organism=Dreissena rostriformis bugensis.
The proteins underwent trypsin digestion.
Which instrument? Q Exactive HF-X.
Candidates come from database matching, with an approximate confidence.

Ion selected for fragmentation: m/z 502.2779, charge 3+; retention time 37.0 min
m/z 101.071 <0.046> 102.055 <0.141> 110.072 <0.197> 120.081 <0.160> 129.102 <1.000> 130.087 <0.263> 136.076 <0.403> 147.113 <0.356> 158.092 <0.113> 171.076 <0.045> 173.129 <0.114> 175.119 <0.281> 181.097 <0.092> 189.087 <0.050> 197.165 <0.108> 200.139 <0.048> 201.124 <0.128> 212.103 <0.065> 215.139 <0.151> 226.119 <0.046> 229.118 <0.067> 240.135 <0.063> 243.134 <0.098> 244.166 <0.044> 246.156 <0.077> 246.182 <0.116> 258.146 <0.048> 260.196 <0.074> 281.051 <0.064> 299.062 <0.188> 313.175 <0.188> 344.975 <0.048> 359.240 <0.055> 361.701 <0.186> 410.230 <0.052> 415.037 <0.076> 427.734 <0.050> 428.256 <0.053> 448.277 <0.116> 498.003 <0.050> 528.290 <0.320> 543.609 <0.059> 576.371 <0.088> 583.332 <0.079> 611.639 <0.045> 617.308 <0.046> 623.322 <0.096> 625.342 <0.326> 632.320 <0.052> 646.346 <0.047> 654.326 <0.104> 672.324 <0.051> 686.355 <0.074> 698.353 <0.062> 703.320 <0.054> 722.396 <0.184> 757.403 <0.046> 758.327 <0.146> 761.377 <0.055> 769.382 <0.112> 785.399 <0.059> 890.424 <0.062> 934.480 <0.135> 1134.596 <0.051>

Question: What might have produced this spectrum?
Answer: KIESIDNEKTSLK - 99%

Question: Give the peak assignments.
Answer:
| m/z | ion |
|---|---|
| 147.113 | y1 +K |
| 260.196 | y2 +L |
| 448.277 | y4 +TS |
| 576.371 | y5 +K |
| 410.230 | y7(2+) +NE |
| 934.480 | y8 +D |
| 1134.596 | y10 +SI |
| 632.320 | y11(2+) +E |
| 623.322 | b11(2+) |
| 129.102 | y1-H2O |
| 130.087 | y1-NH3 |
| 102.055 | imm E |

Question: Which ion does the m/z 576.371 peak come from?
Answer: The ion observed at m/z 576.371 is y5. It represents the last 5 residues (KTSLK), charge 1+.

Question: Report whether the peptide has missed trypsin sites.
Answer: Missed after K1 and K9; count 2.

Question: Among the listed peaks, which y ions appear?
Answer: y1, y2, y4, y5, y7, y8, y10 and y11.